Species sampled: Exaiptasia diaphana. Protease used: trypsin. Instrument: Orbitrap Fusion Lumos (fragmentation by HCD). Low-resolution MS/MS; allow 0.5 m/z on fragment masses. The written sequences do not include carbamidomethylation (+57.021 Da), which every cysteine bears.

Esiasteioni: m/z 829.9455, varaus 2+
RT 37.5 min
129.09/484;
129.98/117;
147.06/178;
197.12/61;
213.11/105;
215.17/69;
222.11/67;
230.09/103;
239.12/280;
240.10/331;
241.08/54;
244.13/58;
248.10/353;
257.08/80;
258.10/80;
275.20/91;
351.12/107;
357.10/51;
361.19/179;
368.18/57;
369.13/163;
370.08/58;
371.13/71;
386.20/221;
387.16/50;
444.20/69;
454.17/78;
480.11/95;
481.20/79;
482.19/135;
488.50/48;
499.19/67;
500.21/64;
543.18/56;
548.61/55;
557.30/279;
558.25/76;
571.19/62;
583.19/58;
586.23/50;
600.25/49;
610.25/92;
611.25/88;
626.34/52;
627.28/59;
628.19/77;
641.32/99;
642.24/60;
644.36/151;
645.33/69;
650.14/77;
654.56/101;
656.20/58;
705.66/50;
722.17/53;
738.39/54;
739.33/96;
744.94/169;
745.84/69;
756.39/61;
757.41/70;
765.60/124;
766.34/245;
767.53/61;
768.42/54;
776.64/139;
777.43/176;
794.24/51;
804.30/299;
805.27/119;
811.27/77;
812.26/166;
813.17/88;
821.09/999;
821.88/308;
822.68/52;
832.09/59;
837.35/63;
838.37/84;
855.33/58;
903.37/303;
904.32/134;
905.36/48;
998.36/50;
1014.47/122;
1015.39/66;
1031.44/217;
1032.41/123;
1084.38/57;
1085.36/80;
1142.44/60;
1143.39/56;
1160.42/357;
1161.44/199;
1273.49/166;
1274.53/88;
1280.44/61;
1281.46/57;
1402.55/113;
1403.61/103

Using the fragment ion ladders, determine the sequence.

The neutral mass calculated from the precursor m/z 829.9455 and charge 2+ is 1657.876 Da.

y series, reading in from the C-terminus, initial value water plus a proton (19.018):
y1 147.06: +128.04 = K/Q
y2 248.10: +101.04 = T
y3 361.19: +113.09 = L/I
y5 557.30: +196.11 = a gap that could be P + V
y6 644.36: +87.06 = S
y7 804.30: +159.94 = C(+57.02)
y8 903.37: +99.07 = V
y9 1031.44: +128.07 = K/Q
y10 1160.42: +128.98 = E
y11 1273.49: +113.07 = L/I
y12 1402.55: +129.06 = E
From: last y ion; to: whole peptide (MH+); difference: 256.33 = a mass that would fit K/Q + K/Q

b series, N-terminal residue first, counted from a proton (1.007):
b2 257.08: +256.07 = a mass that would fit K/Q + K/Q
b3 386.20: +129.12 = E
b4 499.19: +112.99 = L/I
b5 628.19: +129.00 = E
b6 756.39: +128.20 = K/Q
b7 855.33: +98.94 = V

Sequence with mass gaps: (256.07 Da)ELE(K/Q)VCS(196.11 Da)LT(K/Q). Any L could be I.

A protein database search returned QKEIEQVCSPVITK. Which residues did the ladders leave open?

256.07: QK, 256.154 by calculation
196.11: PV, 196.121 by calculation
Calculated mass 1657.871 Da; observed 1657.876 Da.

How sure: almost certain
Peak labels: [(129.09, "y_1-H2O"), (147.06, "y_1"), (230.09, "y_2-H2O"), (239.12, "b_2-H2O"), (240.10, "b_2-NH3"), (248.10, "y_2"), (257.08, "b_2"), (361.19, "y_3"), (368.18, "b_3-H2O"), (369.13, "b_3-NH3"), (370.08, "b_3-NH3 isotope"), (386.20, "b_3"), (387.16, "b_3 isotope"), (482.19, "b_4-NH3"), (499.19, "b_4"), (557.30, "y_5"), (558.25, "y_5 isotope"), (610.25, "b_5-H2O"), (626.34, "y_6-H2O"), (627.28, "y_6-NH3"), (628.19, "b_5"), (644.36, "y_6"), (645.33, "y_6 isotope"), (738.39, "b_6-H2O"), (739.33, "b_6-NH3"), (756.39, "b_6"), (804.30, "y_7"), (805.27, "y_7 isotope"), (821.09, "precursor-H2O^2"), (837.35, "b_7-H2O"), (838.37, "b_7-NH3"), (855.33, "b_7"), (903.37, "y_8"), (904.32, "y_8 isotope"), (998.36, "b_8-NH3"), (1014.47, "y_9-NH3"), (1031.44, "y_9"), (1032.41, "y_9 isotope"), (1084.38, "b_9-H2O"), (1085.36, "b_9-NH3"), (1142.44, "y_10-H2O"), (1160.42, "y_10"), (1161.44, "y_10 isotope"), (1273.49, "y_11"), (1274.53, "y_11 isotope"), (1280.44, "b_11-H2O"), (1402.55, "y_12"), (1403.61, "y_12 isotope")]